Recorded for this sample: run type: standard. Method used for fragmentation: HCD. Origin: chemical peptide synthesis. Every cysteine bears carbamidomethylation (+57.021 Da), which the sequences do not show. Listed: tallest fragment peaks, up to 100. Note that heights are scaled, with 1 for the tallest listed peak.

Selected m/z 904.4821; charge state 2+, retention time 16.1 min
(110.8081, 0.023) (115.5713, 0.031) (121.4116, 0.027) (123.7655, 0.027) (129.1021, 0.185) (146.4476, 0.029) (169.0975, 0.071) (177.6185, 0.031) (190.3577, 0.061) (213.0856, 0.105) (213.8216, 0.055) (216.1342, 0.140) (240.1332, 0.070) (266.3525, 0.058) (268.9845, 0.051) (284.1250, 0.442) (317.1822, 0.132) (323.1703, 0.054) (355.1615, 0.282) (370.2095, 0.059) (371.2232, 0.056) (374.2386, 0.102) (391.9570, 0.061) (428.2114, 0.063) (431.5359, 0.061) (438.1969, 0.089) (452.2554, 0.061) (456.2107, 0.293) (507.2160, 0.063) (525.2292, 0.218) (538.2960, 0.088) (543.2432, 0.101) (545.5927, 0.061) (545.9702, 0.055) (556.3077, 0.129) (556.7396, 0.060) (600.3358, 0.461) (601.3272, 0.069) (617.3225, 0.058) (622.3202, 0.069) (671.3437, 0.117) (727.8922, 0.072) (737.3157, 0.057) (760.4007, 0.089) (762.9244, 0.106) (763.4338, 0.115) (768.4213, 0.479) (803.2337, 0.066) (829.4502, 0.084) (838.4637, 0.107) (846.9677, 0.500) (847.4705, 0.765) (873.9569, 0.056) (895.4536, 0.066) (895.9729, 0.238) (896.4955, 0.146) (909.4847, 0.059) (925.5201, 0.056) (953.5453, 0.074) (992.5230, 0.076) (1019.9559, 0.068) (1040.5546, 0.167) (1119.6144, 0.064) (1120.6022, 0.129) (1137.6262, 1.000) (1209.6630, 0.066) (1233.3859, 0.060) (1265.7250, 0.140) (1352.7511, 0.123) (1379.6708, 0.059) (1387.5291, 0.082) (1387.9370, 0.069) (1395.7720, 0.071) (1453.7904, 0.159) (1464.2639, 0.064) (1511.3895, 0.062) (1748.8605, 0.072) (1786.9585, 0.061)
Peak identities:
y1-H2O 129.1021
int. PA 169.0975
b2 213.0856
int. SK 216.1342
int. PAA 240.1332
b3 284.1250
int. TSK 317.1822
b4 355.1615
int. KPSG 370.2095
y3 374.2386
b9²⁺ 428.2114
b5-H2O 438.1969
b5 456.2107
b6-H2O 525.2292
int. PSGKPA 538.2960
b6 543.2432
int. PAATSK 556.3077
y5 600.3358
int. PAPENL 622.3202
b7 671.3437
y15²⁺ 762.9244
y7 768.4213
y17-NH3²⁺ 838.4637
y17²⁺ 846.9677
y17²⁺ 13C 847.4705
prec-NH3²⁺ 895.9729
y9 953.5453
b11 1040.5546
y11-H2O 1119.6144
y11-NH3 1120.6022
y11 1137.6262
y12 1265.7250
y13 1352.7511
y14 1453.7904
Call: DPAATSKPSGKPAPENLK - 99%
Mods: none | Explained intensity: 73% | Bond coverage: 11 of 17 | Residues the ladder does not order: P8-S9, G10-K11, P12-A13, P14-E15, N16-K18